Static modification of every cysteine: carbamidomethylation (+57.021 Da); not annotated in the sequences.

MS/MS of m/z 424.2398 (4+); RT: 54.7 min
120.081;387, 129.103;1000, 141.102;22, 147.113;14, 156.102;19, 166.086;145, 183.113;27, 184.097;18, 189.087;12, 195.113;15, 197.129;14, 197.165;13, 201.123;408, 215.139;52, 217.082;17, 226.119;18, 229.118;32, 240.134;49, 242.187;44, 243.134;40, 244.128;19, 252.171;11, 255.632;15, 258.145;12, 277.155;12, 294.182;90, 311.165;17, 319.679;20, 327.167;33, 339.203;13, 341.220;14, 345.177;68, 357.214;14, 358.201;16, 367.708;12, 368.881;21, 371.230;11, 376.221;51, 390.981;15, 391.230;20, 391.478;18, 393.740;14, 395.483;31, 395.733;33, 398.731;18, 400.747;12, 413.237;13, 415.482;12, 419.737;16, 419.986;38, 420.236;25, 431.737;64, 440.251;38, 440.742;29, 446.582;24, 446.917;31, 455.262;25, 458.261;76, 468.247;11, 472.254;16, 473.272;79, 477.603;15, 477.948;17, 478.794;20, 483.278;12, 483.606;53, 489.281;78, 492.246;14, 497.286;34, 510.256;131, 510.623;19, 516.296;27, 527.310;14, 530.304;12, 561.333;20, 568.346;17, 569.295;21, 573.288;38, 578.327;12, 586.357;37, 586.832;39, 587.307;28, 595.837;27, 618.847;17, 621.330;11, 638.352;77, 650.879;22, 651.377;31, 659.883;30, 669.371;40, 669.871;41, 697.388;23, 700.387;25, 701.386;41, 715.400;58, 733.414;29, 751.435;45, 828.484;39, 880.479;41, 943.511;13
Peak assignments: 120.081 is immonium F, 166.086 is y1, 189.087 is internal TD-CO, 201.123 is a2, 215.139 is internal IE-CO, 217.082 is internal TD, 229.118 is b2, 240.134 is internal EK-H2O, 242.187 is internal LK, 243.134 is internal IE, 244.128 is internal DK, 255.632 is y4 2+, 258.145 is internal EK, 277.155 is y2-NH3, 294.182 is y2, 311.165 is y5-NH3 2+, 319.679 is y5 2+, 327.167 is internal KTD-H2O, 339.203 is b3-H2O, 345.177 is internal KTD, 357.214 is b3, 367.708 is y6-NH3 2+, 371.230 is internal KIE, 376.221 is y6 2+, 395.483 is y13 4+, 395.733 is y13 4+ iso1, 398.731 is b7-H2O 2+, 419.737 is parent-H2O 4+, 419.986 is parent-NH3 4+, 420.236 is parent-NH3 4+ iso1, 431.737 is y7-H2O 2+, 440.251 is b4-H2O, 440.742 is y7 2+, 446.582 is y11 3+, 446.917 is y11 3+ iso1, 458.261 is b4, 473.272 is internal KTDK, 489.281 is y12 3+, 492.246 is y4-H2O, 497.286 is y8 2+, 510.256 is y4, 561.333 is y9 2+, 573.288 is b5, 618.847 is y10 2+, 621.330 is y5-NH3, 638.352 is y5, 669.371 is y11 2+, 669.871 is y11 2+ iso1, 701.386 is b6, 733.414 is y12 2+, 751.435 is y6, 880.479 is y7, 943.511 is b8
Sequence: DLKTDKIEIKSEKF
How sure: 99%
Modified residues: none; Elemental formula: C76H128N18O25; Mass error: +0.2 ppm; Explained intensity: 58%; Backbone bonds with an ion: 12 of 13; Precursor neutral mass: 1692.930 Da

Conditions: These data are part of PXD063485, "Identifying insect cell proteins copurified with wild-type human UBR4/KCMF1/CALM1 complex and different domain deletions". The sample was sourced from Trichoplusia ni. Experimental condition: strain: High Five cells; material: purified recombinant human UBR4/KCMF1/CALM1 complex with copurified insect proteins; extract: HisTrap affinity and size-exclusion purification. Digestion enzyme: Asp-N. Run on Orbitrap Exploris 480, fragmented with HCD.